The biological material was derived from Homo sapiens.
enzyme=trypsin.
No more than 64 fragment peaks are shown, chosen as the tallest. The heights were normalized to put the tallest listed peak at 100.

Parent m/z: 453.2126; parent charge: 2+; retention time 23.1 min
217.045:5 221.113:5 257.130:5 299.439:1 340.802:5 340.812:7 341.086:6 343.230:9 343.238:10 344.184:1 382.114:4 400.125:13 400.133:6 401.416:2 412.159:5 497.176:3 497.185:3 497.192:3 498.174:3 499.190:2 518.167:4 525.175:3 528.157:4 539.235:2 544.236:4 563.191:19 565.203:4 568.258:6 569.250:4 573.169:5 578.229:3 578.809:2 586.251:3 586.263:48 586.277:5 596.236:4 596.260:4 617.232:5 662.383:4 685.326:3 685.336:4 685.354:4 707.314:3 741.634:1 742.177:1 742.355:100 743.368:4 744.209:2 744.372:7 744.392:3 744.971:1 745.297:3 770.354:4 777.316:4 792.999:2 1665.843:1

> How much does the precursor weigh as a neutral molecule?
The calculation (m/z − 1.00728) × 2 returns 904.411 Da.

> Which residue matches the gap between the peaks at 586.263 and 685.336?
gap=99.073; residue=valine (V); residue mass=99.068

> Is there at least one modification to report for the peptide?
Yes, this peptide has phosphorylation on Y4.

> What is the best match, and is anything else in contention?
YGVY(ph)PVK, probability 0.99

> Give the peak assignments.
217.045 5 ?
221.113 5 ?
257.130 5 ?
299.439 1 ?
340.802 5 ?
340.812 7 ?
341.086 6 ?
343.230 9 ?
343.238 10 y3
344.184 1 ?
382.114 4 ?
400.125 13 int GVY(ph)
400.133 6 ?
401.416 2 ?
412.159 5 ?
497.176 3 ?
497.185 3 ?
497.192 3 ?
498.174 3 ?
499.190 2 ?
518.167 4 ?
525.175 3 ?
528.157 4 ?
539.235 2 ?
544.236 4 ?
563.191 19 b4
565.203 4 ?
568.258 6 y4-H2O
569.250 4 ?
573.169 5 ?
578.229 3 ?
578.809 2 ?
586.251 3 ?
586.263 48 y4
586.277 5 ?
596.236 4 ?
596.260 4 ?
617.232 5 ?
662.383 4 ?
685.326 3 ?
685.336 4 y5
685.354 4 ?
707.314 3 ?
741.634 1 ?
742.177 1 ?
742.355 100 y6
743.368 4 ?
744.209 2 ?
744.372 7 ?
744.392 3 ?
744.971 1 ?
745.297 3 ?
770.354 4 ?
777.316 4 ?
792.999 2 ?
1665.843 1 ?

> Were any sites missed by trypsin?
It has none.

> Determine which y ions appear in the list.
y3, y4, y5 and y6.

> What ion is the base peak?
That peak, m/z 742.355, is y6: the last 6 residues (GVYPVK), charge 1+.